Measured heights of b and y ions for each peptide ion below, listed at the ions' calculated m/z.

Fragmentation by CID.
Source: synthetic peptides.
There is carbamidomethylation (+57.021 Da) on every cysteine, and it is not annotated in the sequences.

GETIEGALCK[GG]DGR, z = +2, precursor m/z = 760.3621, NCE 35
#1 990.479:100 (y8)
#2 1119.521:58 (y9)
#3 862.420:53 (y6)
#4 589.305:47 (y4)
#5 749.336:45 (y5)
#6 667.330:30 (y11^2)
#7 616.806:22 (y10^2)
#8 933.457:21 (y7)
#9 1288.584:19 (b11)
#10 658.304:16 (b7)
#11 1173.557:12 (b10)
#12 347.167:10 (y3)
#13 232.140:9 (y2)
#14 560.264:9 (y9^2)
#15 288.119:7 (b3)
#16 530.246:7 (b5)
#17 731.851:7 (y12^2)
#18 467.232:6 (y7^2)
#19 587.267:6 (b6)
#20 771.388:5 (b8)
#21 931.419:5 (b9)
#22 401.203:4 (b4)
#23 1232.605:4 (y10)
#24 495.743:3 (y8^2)
#25 431.714:2 (y6^2)
#26 644.796:2 (b11^2)
#27 1345.605:2 (b12)
#28 673.306:1 (b12^2)
#29 1333.653:1 (y11)

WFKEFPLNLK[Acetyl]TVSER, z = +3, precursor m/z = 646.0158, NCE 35
#1 591.310:100 (y5)
#2 599.843:46 (y10^2)
#3 761.415:46 (y6)
#4 673.377:36 (y11^2)
#5 391.194:29 (y3)
#6 738.361:29 (b5)
#7 588.316:27 (b9^2)
#8 490.262:23 (y4)
#9 801.946:20 (y13^2)
#10 437.753:17 (y7^2)
#11 494.775:17 (y8^2)
#12 874.499:17 (y7)
#13 531.774:16 (b8^2)
#14 948.498:16 (b7)
#15 773.427:15 (b12^2)
#16 723.893:14 (b11^2)
#17 1062.541:12 (b8)
#18 875.480:11 (y14^2)
#19 988.542:11 (y8)
#20 381.211:8 (y6^2)
#21 474.753:7 (b7^2)
#22 881.464:7 (b14^2)
#23 304.162:6 (y2)
#24 1175.625:6 (b9)
#25 334.155:5 (b2)
#26 816.943:5 (b13^2)
#27 418.211:4 (b6^2)
#28 462.250:2 (b3)
#29 737.899:2 (y12^2)
#30 835.414:2 (b6)
#31 296.158:1 (y5^2)
#32 551.317:1 (y9^2)

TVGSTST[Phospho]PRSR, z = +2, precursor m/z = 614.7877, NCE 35
#1 515.305:100 (y4)
#2 1028.452:10 (y9)
#3 696.319:9 (y5)
#4 486.219:7 (y8^2)
#5 783.351:7 (y6)
#6 714.271:5 (b7)
#7 201.123:4 (b2)
#8 564.264:4 (y10^2)
#9 392.179:3 (y6^2)
#10 442.703:3 (y7^2)
#11 446.225:3 (b5)
#12 884.399:3 (y7)
#13 967.424:3 (b9)
#14 1054.456:3 (b10)
#15 258.145:2 (b3)
#16 262.151:2 (y2)
#17 418.252:2 (y3)
#18 533.257:2 (b6)
#19 345.177:1 (b4)
#20 527.732:1 (b10^2)